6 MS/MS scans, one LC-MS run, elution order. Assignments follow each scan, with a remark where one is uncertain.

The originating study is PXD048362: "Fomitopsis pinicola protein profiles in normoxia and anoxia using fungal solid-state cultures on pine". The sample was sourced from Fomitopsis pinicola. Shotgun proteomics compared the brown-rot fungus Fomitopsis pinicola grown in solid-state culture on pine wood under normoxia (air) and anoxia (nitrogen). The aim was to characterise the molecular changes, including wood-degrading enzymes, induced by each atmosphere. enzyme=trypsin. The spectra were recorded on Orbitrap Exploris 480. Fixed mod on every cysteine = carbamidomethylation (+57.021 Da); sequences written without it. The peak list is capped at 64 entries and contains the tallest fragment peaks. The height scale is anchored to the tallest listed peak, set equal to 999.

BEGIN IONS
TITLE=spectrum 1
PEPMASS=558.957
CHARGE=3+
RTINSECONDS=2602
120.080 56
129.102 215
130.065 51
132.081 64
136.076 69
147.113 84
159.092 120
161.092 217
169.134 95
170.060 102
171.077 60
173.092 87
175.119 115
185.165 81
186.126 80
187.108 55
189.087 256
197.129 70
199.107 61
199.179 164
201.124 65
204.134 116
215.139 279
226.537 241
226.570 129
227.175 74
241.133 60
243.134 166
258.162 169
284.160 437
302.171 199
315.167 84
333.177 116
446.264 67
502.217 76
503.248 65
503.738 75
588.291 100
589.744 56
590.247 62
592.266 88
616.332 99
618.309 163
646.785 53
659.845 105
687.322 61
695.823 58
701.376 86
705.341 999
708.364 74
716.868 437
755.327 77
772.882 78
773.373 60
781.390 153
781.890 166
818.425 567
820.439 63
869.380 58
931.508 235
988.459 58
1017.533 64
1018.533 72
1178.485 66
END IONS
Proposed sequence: LENSLISSNREWAR, probability 0.90
Residues the ladder does not order: S7-A13
Peak labels:
immonium W 159.092
y1+ 175.119
a2+ 215.139
b2+ 243.134
NSL internal 315.167
y8++ 503.248
y10++ 616.332
y11++ 659.845
y12-NH3++ 708.364
y12++ 716.868
y13-NH3++ 772.882
y13++ 781.390
y13++ 13C 781.890
y8-NH3+ 988.459
Probable co-eluting peptide: WVVIGDHNYGEGSSR (3+), giving y6+ 592.266, y7+ 755.327, y8+ 869.380, y11+ 1178.485

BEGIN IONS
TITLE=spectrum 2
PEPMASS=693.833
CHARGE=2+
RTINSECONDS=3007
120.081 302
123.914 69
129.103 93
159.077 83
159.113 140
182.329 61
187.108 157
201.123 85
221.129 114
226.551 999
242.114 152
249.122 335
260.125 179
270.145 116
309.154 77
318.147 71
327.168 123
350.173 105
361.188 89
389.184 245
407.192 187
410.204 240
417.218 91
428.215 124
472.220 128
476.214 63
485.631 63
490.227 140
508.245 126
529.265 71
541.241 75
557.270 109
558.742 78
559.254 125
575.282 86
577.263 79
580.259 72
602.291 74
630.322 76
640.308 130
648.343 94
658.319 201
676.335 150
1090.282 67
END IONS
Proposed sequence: ASINNPNVSEDAR, probability 0.99
Residues the ladder does not order: I3-N7, D11-R13
Peak labels:
b2+ 159.077
y3+ 361.188
y4-H2O+ 472.220
y4+ 490.227
y5-H2O+ 559.254
y5+ 577.263
y12++ 658.319
y6+ 676.335

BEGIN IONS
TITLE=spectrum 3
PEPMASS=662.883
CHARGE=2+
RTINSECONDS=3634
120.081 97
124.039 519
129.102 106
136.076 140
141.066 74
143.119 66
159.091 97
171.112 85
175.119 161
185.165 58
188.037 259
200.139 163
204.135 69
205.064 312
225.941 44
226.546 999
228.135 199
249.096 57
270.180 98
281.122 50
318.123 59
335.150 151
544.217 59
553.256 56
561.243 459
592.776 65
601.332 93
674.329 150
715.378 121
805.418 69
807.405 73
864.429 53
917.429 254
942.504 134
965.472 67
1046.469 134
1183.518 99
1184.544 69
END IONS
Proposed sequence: GLVLNLNGPSGVGK, probability 0.90
Residues the ladder does not order: G1-L2, N5-L6, G8-V12, G13-K14
Peak labels:
y1-H2O+ 129.102
a2+ 143.119
b2+ 171.112
y2+ 204.135
b3+ 270.180
y7+ 601.332
y8+ 715.378
y10+ 942.504
Probable co-eluting peptide: GM(ox)INIQQHEGWLPECR (3+), giving y1+ 175.119, b2+ 205.064, y2+ 335.150, y4+ 561.243, y5+ 674.329, y7+ 917.429, y8+ 1046.469

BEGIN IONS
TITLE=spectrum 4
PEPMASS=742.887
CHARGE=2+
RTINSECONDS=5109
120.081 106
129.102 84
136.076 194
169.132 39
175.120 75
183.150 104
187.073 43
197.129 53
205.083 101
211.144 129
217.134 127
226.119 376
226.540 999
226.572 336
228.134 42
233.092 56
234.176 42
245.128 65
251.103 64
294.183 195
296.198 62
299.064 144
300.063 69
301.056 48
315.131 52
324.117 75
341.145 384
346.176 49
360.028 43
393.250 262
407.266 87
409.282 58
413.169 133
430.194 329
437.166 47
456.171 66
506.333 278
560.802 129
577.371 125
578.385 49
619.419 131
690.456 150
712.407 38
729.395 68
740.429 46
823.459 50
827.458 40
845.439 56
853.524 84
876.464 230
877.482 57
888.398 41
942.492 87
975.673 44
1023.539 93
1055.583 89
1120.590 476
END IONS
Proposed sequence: LPPVVLAYSDPQDA, probability 0.99
Residues the ladder does not order: L1-P2, P3-V4, S9-D10, P11-Q12, D13-A14
Peak labels:
immonium Y 136.076
a2+ 183.150
y2-H2O+ 187.073
y2+ 205.083
b2+ 211.144
PPV internal 294.183
PVV internal 296.198
y3-H2O+ 315.131
DPQ internal 341.145
PPVV internal 393.250
b4+ 407.266
PVVL internal 409.282
y4-NH3+ 413.169
y4+ 430.194
AYSD internal 437.166
DPQD internal 456.171
b5+ 506.333
PPVVLA internal 577.371
b6+ 619.419
b7+ 690.456
b8+ 853.524
b10+ 1055.583

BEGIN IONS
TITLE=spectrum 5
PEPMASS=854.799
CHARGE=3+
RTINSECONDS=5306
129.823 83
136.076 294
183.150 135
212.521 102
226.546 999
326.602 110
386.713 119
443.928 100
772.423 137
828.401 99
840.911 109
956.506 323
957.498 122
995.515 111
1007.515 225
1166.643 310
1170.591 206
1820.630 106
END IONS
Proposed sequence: HLVEQTLADYILPLPSPPVASSSK, probability 0.60
Peak labels:
immonium Y 136.076
y8++ 386.713
y8+ 772.423
y10+ 956.506
b9+ 1007.515
y12+ 1166.643
b10+ 1170.591

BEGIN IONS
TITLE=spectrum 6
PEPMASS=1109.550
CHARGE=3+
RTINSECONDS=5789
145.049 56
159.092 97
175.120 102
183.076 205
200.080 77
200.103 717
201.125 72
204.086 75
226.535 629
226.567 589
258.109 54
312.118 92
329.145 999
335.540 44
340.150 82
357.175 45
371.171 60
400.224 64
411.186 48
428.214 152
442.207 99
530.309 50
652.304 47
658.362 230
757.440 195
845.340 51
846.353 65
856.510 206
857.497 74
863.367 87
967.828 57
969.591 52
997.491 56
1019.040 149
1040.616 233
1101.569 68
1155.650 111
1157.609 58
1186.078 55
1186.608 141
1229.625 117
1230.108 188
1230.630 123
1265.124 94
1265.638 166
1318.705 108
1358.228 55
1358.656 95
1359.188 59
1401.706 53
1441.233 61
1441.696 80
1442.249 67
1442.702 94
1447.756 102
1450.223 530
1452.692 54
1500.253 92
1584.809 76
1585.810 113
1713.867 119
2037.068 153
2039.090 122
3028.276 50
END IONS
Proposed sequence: AQEVPSWASGNYPLIEHEYDAIVVGAGGAGLR, probability 0.99
Residues the ladder does not order: A1-Q2, S6-W7, S9-G10, N11-Y12, P13-I15, G25-A26, G27-L31
Peak labels:
immonium W 159.092
y1+ 175.120
b2-NH3+ 183.076
b2+ 200.103
QE internal 258.109
b3-NH3+ 312.118
b3+ 329.145
QEV internal 357.175
PSW internal 371.171
b4-NH3+ 411.186
b4+ 428.214
PSWA internal 442.207
y6+ 530.309
y8+ 658.362
y9+ 757.440
y10+ 856.510
y11+ 969.591
y20++ 1019.040
y12+ 1040.616
y13+ 1155.650
y22++ 1157.609
y24++ 1229.625
y25++ 1265.124
y14+ 1318.705
y27++ 1401.706
y28-H2O++ 1441.233
y28-NH3++ 1441.696
y15+ 1447.756
y28++ 1450.223
y16+ 1584.809
y16+ 13C 1585.810
y17+ 1713.867
y20+ 2037.068